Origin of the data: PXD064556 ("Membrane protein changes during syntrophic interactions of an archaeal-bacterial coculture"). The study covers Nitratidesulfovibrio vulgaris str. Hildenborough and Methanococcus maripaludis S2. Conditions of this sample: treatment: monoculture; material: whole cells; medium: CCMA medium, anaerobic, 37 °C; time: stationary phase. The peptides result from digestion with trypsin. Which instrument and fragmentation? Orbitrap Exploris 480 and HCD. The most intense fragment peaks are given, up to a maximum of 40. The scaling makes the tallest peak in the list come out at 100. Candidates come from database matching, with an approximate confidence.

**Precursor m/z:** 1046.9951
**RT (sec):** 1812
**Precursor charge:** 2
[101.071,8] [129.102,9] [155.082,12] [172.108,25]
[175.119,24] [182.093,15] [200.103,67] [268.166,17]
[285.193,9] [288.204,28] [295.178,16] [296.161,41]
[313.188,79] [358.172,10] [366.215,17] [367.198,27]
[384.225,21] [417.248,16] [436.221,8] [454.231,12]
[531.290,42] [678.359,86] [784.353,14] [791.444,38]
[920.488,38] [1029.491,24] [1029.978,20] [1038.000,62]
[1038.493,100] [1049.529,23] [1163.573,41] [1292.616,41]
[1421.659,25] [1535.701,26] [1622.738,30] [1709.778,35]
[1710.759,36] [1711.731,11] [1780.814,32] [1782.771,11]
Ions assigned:
175.119 → y1 +R
288.204 → y2 +I
417.248 → y3 +E
531.290 → y4 +N
678.359 → y5 +F
791.444 → y6 +I
920.488 → y7 +E
1049.529 → y8 +E
1163.573 → y9 +N
1292.616 → y10 +E
1421.659 → y11 +E
1535.701 → y12 +N
1622.738 → y13 +S
1709.778 → y14 +S
1780.814 → y15 +A
200.103 → b2 +QA
313.188 → b3 +I
384.225 → b4 +A
182.093 → b2-H2O
295.178 → b3-H2O
296.161 → b3-NH3
366.215 → b4-H2O
367.198 → b4-NH3
454.231 → b5-NH3
784.353 → b8-NH3
101.071 → a1
172.108 → a2
285.193 → a3
1038.000 → prec-H2O²⁺
1038.493 → prec-H2O²⁺ M+1
Matches:
  QAIASSNEENEEIFNEIR [99%]
Modifications: none | Monoisotopic mass: 2091.9709 Da | Error: +2.3 ppm | Bonds covered: 16 of 17 | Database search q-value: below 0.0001 | Protein's organism: Methanococcus maripaludis | Measured neutral mass: 2091.976 Da